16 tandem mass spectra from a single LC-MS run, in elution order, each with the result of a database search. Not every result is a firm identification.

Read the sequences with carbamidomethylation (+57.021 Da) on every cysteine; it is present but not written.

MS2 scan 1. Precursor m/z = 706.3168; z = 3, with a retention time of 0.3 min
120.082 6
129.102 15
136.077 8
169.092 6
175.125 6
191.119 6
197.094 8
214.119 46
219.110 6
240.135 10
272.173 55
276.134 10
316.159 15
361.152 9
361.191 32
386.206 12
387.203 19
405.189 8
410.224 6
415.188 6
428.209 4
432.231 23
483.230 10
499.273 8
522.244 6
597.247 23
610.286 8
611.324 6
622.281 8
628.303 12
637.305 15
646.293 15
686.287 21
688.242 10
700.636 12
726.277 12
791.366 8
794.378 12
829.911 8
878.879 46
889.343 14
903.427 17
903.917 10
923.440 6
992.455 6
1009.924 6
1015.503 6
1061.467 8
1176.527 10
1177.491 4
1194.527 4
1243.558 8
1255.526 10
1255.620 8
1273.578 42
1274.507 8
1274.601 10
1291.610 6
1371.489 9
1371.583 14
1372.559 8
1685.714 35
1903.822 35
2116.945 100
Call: VNFAGEKPPSSNYEASS[+79.9663]PR - 0.90; VNFAGEKPPSSNYEAS[+79.9663]SPR - 0.05
The fragments leave the site open.
Formula: C88H134N25O34P; Bond coverage: 9 of 18; Neutral mass: 2115.929 Da
Peak annotations (top candidate): 2116.95 prec, 272.17 y2, 878.88 y16^2, 214.12 b2, 1273.58 y12-H3PO4, 1903.82 y17, 1685.71 y15, 361.19 b3, 432.23 b4, 597.25 y5, 686.29 y12^2, 903.43 y17-H3PO4^2, 637.31 y12-H3PO4^2, 1371.58 y12, 889.34 y7, 386.21 internal-AGEK, 628.30 y6-H3PO4, 700.64 prec-NH3^3, 726.28 y6, 794.38 y15-H3PO4^2, 276.13 internal-FAG, 1176.53 y11-H3PO4, 1274.51 y11, 136.08 Y immonium, 197.09 b2-NH3, 791.37 y7-H3PO4, 120.08 F immonium, 992.46 y9-H3PO4

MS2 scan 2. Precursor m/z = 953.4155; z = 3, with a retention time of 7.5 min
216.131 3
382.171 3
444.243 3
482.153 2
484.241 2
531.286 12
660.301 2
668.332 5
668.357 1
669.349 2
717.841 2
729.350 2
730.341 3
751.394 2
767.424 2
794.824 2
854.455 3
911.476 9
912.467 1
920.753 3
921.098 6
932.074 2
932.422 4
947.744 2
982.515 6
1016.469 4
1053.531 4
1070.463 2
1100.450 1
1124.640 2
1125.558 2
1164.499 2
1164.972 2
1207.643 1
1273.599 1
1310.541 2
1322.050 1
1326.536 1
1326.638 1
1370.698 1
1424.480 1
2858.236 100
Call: SKLDSES[+79.9663]PDEAANYM[+15.9949]AAAGSVHPSTAR - 0.85; SKLDS[+79.9663]ESPDEAANYM[+15.9949]AAAGSVHPSTAR - 0.15
The fragments leave the site open.
Formula: C114H181N34O48PS; Bond coverage: 13 of 26; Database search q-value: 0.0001; Neutral mass: 2857.225 Da
Peak annotations (top candidate): 2858.24 prec, 531.29 b5, 911.48 y9, 982.52 y10, 1053.53 y11, 1016.47 y20^2, 920.75 prec-H3PO4^3, 444.24 b4, 854.46 y8, 216.13 b2, 1310.54 b12, 729.35 b7-H3PO4, 767.42 y7, 947.74 prec-NH3^3, 717.84 y14^2, 1164.50 b22^2, 1070.46 b10-H3PO4, 1322.05 y25^2, 668.36 y6, 1370.70 y14-CH4SO

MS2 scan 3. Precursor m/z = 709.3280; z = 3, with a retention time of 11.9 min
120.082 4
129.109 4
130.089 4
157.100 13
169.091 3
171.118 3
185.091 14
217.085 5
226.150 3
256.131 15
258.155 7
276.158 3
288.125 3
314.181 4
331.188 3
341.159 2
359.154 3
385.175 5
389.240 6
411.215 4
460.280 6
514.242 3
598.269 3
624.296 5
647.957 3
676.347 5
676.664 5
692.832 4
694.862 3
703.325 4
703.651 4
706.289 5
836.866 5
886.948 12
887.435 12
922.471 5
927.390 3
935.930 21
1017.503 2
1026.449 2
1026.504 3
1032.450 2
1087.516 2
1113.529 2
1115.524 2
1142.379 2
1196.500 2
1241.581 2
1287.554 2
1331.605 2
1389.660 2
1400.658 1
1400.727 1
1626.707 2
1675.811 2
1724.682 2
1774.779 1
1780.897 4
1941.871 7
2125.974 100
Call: SPAPTADSTERS[+79.9663]VASEALEK - 0.65; SPAPTADS[+79.9663]TERSVASEALEK - 0.15; SPAPTADST[+79.9663]ERSVASEALEK - 0.05; SPAPTADSTERSVAS[+79.9663]EALEK - 0.05
The fragments leave the site open.
Neutral mass: 2124.962 Da
Peak annotations (top candidate): 2125.97 prec, 935.93 y17^2, 256.13 b3, 185.09 b2, 157.10 a2, 886.95 y17-H3PO4^2, 1941.87 y18, 460.28 y4, 389.24 y3, 922.47 y18-H3PO4^2, 676.35 y6, 385.18 internal-PTAD, 676.66 prec-H3PO4^3, 836.87 y15^2, 703.65 prec-NH3^3, 130.09 y1-NH3, 703.33 prec-H2O^3, 276.16 y2, 694.86 y13-H3PO4^2, 1113.53 b11, 1675.81 y16-H3PO4

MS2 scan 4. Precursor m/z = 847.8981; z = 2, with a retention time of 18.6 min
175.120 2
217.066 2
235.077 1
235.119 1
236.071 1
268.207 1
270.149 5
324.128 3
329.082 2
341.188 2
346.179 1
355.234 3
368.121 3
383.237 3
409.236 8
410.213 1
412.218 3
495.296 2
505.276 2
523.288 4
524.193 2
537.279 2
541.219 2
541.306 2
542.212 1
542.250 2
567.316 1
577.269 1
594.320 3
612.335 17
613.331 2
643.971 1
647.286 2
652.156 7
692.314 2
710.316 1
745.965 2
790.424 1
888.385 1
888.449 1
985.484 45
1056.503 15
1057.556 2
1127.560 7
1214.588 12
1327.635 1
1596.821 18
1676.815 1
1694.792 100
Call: S[+79.9663]ISLSAAPSTYQPHR - 0.90; SIS[+79.9663]LSAAPSTYQPHR - 0.10
The fragments leave the site open.
Formula: C70H112N21O26P; Bond coverage: 9 of 14; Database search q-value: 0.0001; Neutral mass: 1693.782 Da
Peak annotations (top candidate): 1694.79 prec, 985.48 y8, 612.34 b7-H3PO4, 1056.50 y9, 1214.59 y11, 409.24 y3, 1127.56 y10, 270.15 b3-H3PO4, 368.12 b3, 383.24 b4-H3PO4, 541.31 b6-H3PO4, 537.28 y4, 175.12 y1, 692.31 b7-H2O, 235.12 internal-PH, 710.32 b7, 888.45 y7

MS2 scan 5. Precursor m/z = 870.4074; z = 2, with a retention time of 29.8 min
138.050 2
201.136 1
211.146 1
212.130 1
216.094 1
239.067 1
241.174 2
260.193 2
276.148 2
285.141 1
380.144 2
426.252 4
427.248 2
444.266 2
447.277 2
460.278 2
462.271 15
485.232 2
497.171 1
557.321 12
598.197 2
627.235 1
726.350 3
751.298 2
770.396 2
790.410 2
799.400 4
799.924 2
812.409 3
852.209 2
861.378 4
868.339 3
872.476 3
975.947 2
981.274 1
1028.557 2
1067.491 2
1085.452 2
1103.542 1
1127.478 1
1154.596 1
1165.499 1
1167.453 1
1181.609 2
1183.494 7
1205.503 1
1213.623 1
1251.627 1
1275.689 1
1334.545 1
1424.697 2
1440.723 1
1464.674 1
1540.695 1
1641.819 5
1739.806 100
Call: KATS[+79.9663]DEGVLSDPLAEK - 0.70; KAT[+79.9663]SDEGVLSDPLAEK - 0.20
The fragments leave the site open.
Neutral mass: 1738.800 Da
Peak annotations (top candidate): 1739.81 prec, 557.32 y5, 1183.49 b11, 872.48 y8, 868.34 b8, 460.28 y4, 485.23 b5-H3PO4, 1028.56 y10, 1165.50 b11-H2O, 1464.67 b14, 1540.70 y14

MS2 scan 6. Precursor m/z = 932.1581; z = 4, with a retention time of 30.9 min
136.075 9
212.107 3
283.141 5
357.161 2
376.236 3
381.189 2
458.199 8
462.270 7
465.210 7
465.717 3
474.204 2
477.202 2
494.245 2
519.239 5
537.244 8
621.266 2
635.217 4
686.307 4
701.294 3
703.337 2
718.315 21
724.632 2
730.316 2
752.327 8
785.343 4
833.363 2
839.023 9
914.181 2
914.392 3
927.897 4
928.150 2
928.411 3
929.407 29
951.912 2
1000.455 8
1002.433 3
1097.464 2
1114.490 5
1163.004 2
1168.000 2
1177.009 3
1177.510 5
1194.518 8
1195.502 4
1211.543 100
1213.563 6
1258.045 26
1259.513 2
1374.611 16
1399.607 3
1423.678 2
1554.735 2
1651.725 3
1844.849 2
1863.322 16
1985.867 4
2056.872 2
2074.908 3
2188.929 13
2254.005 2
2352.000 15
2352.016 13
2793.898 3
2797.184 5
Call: TAAHSS[+79.9663]PPRGPSYNPSTGGTANYYPNAPNPYTSNH - 0.65; TAAHS[+79.9663]SPPRGPSYNPSTGGTANYYPNAPNPYTSNH - 0.20; anything else - 0.15
The fragments leave the site open.
Neutral mass: 3724.603 Da
Peak annotations (top candidate): 1211.54 y11, 929.41 y8, 1258.05 b24^2, 718.32 y6, 1374.61 y12, 2352.00 b23, 2188.93 b22, 136.08 Y immonium, 839.02 b24^3, 752.33 b14^2, 537.24 b6-H3PO4, 458.20 y4, 1000.46 y9, 1194.52 y11-NH3, 465.21 y8^2, 2797.18 b27, 1114.49 y10, 283.14 internal-PNA, 927.90 prec-NH3^4, 686.31 b13-H2O^2, 635.22 b6, 1985.87 b20-H2O, 1002.43 b20^2, 2074.91 b21, 701.29 y6-NH3, 914.39 b18-H2O^2, 1651.73 y14, 381.19 b4, 928.15 prec-NH3^4 isotope, 1168.00 b23-NH3^2, 621.27 y5, 2056.87 b21-H2O, 730.32 b22^3, 2254.01 b23-H3PO4, 703.34 b14-H3PO4^2, 1097.46 y10-NH3, 951.91 b19^2

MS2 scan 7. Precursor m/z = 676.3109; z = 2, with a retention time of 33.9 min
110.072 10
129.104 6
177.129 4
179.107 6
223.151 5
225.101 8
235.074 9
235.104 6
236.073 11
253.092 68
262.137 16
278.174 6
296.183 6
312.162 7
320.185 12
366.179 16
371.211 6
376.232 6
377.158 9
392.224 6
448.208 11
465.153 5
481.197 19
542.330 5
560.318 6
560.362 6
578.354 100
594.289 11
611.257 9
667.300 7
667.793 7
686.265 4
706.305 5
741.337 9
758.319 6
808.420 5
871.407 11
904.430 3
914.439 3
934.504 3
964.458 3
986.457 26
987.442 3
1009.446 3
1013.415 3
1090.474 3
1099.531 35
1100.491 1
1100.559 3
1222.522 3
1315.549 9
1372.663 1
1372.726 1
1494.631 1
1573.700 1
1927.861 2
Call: DHIDIFYADDK - 0.99
Formula: C61H86N14O21; Bond coverage: 7 of 10; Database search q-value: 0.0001; Neutral mass: 1350.607 Da
Peak annotations: 253.09 b2, 1099.53 y9, 986.46 y8, 481.20 b4, 262.14 y2, 366.18 b3, 448.21 y4, 594.29 b5, 871.41 y7, 110.07 H immonium, 611.26 y5, 225.10 a2, 667.30 prec-H2O^2, 667.79 prec-NH3^2, 904.43 b7, 1090.47 b9

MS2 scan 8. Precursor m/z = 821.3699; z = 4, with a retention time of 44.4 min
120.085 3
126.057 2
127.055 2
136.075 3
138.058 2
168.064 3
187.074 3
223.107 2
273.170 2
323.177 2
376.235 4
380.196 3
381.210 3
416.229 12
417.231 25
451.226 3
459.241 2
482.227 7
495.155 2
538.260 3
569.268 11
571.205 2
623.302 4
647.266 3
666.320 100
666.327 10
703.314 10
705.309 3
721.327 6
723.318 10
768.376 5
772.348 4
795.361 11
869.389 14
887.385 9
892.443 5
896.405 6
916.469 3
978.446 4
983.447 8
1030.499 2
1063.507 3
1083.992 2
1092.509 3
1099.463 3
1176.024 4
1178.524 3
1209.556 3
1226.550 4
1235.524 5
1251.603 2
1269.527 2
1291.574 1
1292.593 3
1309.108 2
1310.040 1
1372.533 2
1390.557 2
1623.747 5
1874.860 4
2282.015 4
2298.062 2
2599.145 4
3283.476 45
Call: EGYSQRPS[+79.9663]PPQTPPHFQGLDSTEPSSYGR - 0.80; EGYSQRPSPPQT[+79.9663]PPHFQGLDSTEPSSYGR - 0.05; anything else - 0.15
The fragments leave the site open.
Neutral mass: 3281.450 Da
Peak annotations (top candidate): 666.32 y6, 569.27 y5, 795.36 y7, 703.31 b6-H2O, 887.39 b8-H3PO4, 983.45 y9, 482.23 y4, 896.41 y8, 721.33 b6, 1235.52 b22-H2O^2, 2599.15 b23-H2O, 1874.86 y17, 772.35 y14^2, 2282.02 b20-H2O, 978.45 y26^3, 136.08 Y immonium, 187.07 b2, 1209.56 b11-H3PO4, 1092.51 y20-NH3^2, 2298.06 y21, 1083.99 b19-H2O^2, 1390.56 b12-H2O

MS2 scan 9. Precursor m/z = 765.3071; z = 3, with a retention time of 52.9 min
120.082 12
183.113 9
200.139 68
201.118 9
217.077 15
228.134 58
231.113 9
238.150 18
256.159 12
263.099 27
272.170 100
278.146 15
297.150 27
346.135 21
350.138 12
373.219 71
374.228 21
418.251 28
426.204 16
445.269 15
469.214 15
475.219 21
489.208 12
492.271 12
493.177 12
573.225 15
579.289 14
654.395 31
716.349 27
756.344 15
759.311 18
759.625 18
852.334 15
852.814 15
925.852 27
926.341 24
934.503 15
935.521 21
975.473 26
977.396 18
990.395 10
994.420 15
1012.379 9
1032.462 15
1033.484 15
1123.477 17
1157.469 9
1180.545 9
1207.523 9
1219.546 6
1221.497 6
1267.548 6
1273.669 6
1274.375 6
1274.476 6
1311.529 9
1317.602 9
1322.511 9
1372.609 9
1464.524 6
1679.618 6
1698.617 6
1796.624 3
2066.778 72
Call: NLSEFSM[+15.9949]FTEDGGEGHST[+79.9663]PR - 0.65; NLSEFSM[+15.9949]FTEDGGEGHS[+79.9663]TPR - 0.30
The fragments leave the site open.
Neutral mass: 2292.899 Da
Peak annotations (top candidate): 272.17 y2, 2066.78 y18, 200.14 a2, 228.13 b2, 925.85 y16^2, 297.15 b3-H2O, 759.31 prec-H2O^3, 759.63 prec-NH3^3, 977.40 y9, 1123.48 y11-H3PO4, 426.20 b4-H2O, 852.33 y15^2, 994.42 y10-H3PO4, 579.29 y5-H3PO4, 120.08 F immonium, 990.40 y17^2, 1322.51 y12

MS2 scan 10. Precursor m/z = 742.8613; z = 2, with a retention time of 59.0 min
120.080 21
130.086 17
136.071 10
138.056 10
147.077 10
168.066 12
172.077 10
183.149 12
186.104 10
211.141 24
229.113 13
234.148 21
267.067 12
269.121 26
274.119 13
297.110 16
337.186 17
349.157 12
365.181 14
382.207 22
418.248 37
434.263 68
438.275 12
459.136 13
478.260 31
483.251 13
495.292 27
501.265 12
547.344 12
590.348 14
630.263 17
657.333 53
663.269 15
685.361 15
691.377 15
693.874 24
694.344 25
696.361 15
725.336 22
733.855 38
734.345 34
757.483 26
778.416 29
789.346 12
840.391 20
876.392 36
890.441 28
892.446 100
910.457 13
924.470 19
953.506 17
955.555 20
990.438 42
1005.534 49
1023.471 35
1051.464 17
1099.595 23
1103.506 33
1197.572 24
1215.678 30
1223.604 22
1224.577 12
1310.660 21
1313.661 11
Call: GNPLLNSTGS[+79.9663]FAVK - 0.70; GNPLLNST[+79.9663]GSFAVK - 0.20
The fragments leave the site open.
Neutral mass: 1483.708 Da
Peak annotations (top candidate): 892.45 y9-H3PO4, 657.33 y12^2, 1005.53 y10-H3PO4, 990.44 y9, 733.86 prec-H2O^2, 876.39 y8, 734.35 prec-NH3^2, 1103.51 y10, 478.26 b5-NH3, 1215.68 y12-H3PO4, 778.42 y8-H3PO4, 495.29 b5, 269.12 b3, 693.87 prec-H3PO4^2, 382.21 b4, 120.08 F immonium, 130.09 y1-NH3, 691.38 y7-H3PO4, 696.36 b7, 365.18 b4-NH3, 789.35 y7, 1313.66 y12

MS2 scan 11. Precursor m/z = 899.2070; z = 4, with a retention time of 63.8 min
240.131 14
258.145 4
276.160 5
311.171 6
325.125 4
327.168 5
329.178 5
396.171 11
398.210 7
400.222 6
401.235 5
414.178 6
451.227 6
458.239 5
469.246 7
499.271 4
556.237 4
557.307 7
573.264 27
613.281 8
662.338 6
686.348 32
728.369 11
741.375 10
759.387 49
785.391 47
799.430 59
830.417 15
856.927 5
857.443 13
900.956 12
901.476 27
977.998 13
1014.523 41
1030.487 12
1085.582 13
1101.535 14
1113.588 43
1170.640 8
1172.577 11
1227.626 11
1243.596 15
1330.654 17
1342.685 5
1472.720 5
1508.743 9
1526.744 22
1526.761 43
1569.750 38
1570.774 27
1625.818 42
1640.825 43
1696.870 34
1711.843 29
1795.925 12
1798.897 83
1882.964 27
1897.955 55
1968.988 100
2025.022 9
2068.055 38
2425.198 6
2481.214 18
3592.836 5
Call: RSVDDLITNVGGGGGGAVAVSAAPAASAAAEAAPKEEEK - 0.99
Formula: C150H249N45O57; Bond coverage: 26 of 38; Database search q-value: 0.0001; Neutral mass: 3592.799 Da
Peak annotations: 1968.99 y21, 1798.90 y19, 799.43 b7, 1897.96 y20, 759.39 y6, 785.39 y16^2, 1113.59 b10, 1526.76 b17, 1640.83 y17, 1625.82 b18, 1014.52 b9, 2068.06 y22, 1569.75 y16, 1696.87 b19, 686.35 b6, 1711.84 y18, 1882.96 b21, 573.26 b5, 901.48 y8, 2481.21 y29, 1330.65 y13, 830.42 y7, 1243.60 y12, 1101.54 y10, 1030.49 y9, 1795.93 b20, 728.37 b16^2, 1172.58 y11, 1227.63 b12, 741.38 y6-H2O, 2025.02 b23, 1508.74 b17-H2O, 613.28 internal-PKEEE, 557.31 b10^2, 400.22 b7^2, 311.17 internal-AAPA, 662.34 y5, 451.23 y8^2, 458.24 b4, 1472.72 y15, 327.17 internal-SAAP, 276.16 y2, 258.15 y2-H2O, 556.24 b5-NH3

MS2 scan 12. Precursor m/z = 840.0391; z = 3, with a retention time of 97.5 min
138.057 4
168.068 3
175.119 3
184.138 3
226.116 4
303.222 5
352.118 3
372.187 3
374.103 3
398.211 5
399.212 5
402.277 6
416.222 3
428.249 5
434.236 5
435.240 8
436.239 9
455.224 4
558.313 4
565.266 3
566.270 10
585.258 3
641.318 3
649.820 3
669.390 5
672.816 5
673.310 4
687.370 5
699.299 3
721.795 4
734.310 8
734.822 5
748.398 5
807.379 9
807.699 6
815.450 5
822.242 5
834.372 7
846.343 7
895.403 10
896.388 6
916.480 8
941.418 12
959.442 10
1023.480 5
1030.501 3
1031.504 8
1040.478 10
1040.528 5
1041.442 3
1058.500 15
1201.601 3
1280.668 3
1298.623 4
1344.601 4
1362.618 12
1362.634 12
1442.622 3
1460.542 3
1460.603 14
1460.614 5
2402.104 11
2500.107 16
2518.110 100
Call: ENKTEDEIVPSM[+15.9949]DTQESS[+79.9663]VKR - 0.55; ENKTEDEIVPSM[+15.9949]DTQES[+79.9663]SVKR - 0.40
The fragments leave the site open.
Neutral mass: 2517.095 Da
Peak annotations (top candidate): 2518.11 prec, 1058.50 b9, 1362.63 y12-H3PO4, 941.42 b8-H2O, 959.44 b8, 895.40 y7-H2O, 1040.48 b9-H2O, 807.38 prec-H3PO4^3, 916.48 y8-H3PO4, 1031.50 y9-H3PO4, 846.34 b7, 834.37 prec-NH3^3, 896.39 y7-NH3, 402.28 y3, 687.37 y6-H3PO4, 815.45 y7-H3PO4, 1460.61 y12, 721.80 y12-H2O^2, 455.22 b4-H2O, 585.26 b5-NH3, 699.30 b6-H2O, 175.12 y1, 372.19 b3, 1030.50 a9, 1442.62 y12-H2O

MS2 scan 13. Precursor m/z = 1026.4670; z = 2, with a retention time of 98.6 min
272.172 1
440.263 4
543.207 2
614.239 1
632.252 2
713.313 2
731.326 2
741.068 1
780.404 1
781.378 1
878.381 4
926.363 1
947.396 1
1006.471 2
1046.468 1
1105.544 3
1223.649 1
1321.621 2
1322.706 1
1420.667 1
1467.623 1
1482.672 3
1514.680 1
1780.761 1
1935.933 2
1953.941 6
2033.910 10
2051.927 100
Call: EDSSAAAVTDVKPSSS[+79.9663]PAPR - 0.70; EDSSAAAVTDVKPSS[+79.9663]SPAPR - 0.10; EDSSAAAVTDVKPS[+79.9663]SSPAPR - 0.10
The fragments leave the site open.
Neutral mass: 2050.919 Da
Peak annotations (top candidate): 2051.93 prec, 440.26 y4, 878.38 y8, 1105.54 y10, 1321.62 y12, 713.31 b8-H2O, 731.33 b8, 632.25 b7, 543.21 b6-H2O, 1006.47 y9, 1420.67 y13, 272.17 y2, 1223.65 y12-H3PO4, 780.40 y8-H3PO4, 1322.71 y13-H3PO4, 1514.68 b16-H3PO4, 947.40 b10, 1046.47 b11, 614.24 b7-H2O, 1780.76 b18

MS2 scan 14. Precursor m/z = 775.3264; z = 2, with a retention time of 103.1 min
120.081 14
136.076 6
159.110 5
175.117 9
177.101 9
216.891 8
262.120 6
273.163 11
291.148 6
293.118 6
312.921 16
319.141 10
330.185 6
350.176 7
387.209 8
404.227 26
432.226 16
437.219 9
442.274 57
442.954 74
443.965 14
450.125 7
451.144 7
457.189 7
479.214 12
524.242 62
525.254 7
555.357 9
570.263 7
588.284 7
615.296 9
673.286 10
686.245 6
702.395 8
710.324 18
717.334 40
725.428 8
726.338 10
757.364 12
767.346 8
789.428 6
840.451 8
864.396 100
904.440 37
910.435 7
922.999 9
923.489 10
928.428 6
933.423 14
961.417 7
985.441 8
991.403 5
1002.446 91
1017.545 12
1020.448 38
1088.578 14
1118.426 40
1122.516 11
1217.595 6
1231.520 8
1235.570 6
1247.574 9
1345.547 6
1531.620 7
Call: GFGGLSS[+79.9663]PGWSFDR - 0.98
Formula: C67H93N18O23P; Bond coverage: 10 of 13; Neutral mass: 1548.638 Da
Peak annotations: 864.40 y7, 524.24 y4, 1118.43 y9, 1020.45 y9-H3PO4, 404.23 a5, 710.32 y5, 432.23 b5, 933.42 y8-H3PO4, 120.08 F immonium, 319.14 b4, 726.34 prec-H3PO4^2, 673.29 y12^2, 175.12 y1, 1247.57 y12-H3PO4, 437.22 y3, 177.10 a2, 767.35 y6, 1231.52 y10, 588.28 b7-H3PO4, 686.25 b7, 1345.55 y12, 262.12 b3, 928.43 b10-H3PO4

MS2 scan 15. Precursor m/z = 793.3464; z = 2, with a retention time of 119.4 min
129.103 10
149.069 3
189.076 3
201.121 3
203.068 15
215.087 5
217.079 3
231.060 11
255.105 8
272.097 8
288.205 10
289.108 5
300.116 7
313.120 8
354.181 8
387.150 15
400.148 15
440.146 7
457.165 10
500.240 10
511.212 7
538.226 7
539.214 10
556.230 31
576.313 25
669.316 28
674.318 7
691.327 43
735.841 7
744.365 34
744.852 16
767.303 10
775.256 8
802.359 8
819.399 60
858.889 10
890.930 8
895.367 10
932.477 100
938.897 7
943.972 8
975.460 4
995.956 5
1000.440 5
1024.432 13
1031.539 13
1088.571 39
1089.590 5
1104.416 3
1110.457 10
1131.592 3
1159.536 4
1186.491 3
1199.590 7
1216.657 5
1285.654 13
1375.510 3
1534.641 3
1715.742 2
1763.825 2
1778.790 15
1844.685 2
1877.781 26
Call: SDS[+79.9663]QGVIQDSNSLR - 0.98
Formula: C59H101N20O29P; Bond coverage: 8 of 13; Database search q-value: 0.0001; Neutral mass: 1584.678 Da
Peak annotations: 932.48 y8, 819.40 y7, 691.33 y6, 1088.57 y10, 744.37 prec-H3PO4^2, 556.23 b6-H3PO4, 669.32 b7-H3PO4, 576.31 y5, 400.15 b4-H3PO4, 203.07 b2, 1285.65 y12-H3PO4, 1031.54 y9, 895.37 b8, 767.30 b7, 288.21 y2, 457.17 b5-H3PO4, 802.36 y7-NH3, 674.32 y6-NH3, 1199.59 y11-NH3

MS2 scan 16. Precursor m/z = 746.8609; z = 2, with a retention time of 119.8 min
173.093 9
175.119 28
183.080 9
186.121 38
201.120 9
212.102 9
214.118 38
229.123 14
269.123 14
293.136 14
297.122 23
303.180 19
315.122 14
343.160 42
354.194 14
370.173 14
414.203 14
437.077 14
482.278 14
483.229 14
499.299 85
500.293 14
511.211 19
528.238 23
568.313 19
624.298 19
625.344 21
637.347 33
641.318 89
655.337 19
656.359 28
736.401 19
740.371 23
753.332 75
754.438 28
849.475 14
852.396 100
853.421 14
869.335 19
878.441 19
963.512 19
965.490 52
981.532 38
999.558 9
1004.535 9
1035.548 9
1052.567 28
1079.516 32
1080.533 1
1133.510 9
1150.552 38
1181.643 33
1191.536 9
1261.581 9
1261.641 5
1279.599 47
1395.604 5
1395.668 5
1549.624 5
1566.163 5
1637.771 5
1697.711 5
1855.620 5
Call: NVEANIVSS[+79.9663]PVQR - 0.95
Formula: C59H102N19O24P; Bond coverage: 9 of 12; Neutral mass: 1491.707 Da
Peak annotations: 852.40 y7, 641.32 b6, 499.30 y4, 753.33 y6, 965.49 y8, 1279.60 y11, 343.16 b3, 981.53 y9-H3PO4, 1150.55 y10, 186.12 a2, 214.12 b2, 1181.64 y11-H3PO4, 1079.52 y9, 175.12 y1, 1052.57 y10-H3PO4, 528.24 b5, 303.18 y2, 511.21 b5-NH3, 568.31 y5-H3PO4, 624.30 b6-NH3, 414.20 b4, 482.28 y4-NH3, 1261.58 y11-H2O

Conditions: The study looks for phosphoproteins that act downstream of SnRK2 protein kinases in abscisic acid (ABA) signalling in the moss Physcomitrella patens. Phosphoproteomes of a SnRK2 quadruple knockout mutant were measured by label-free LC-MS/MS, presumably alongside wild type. The proteins were cleaved with trypsin. Note that the instrument was TripleTOF 5600.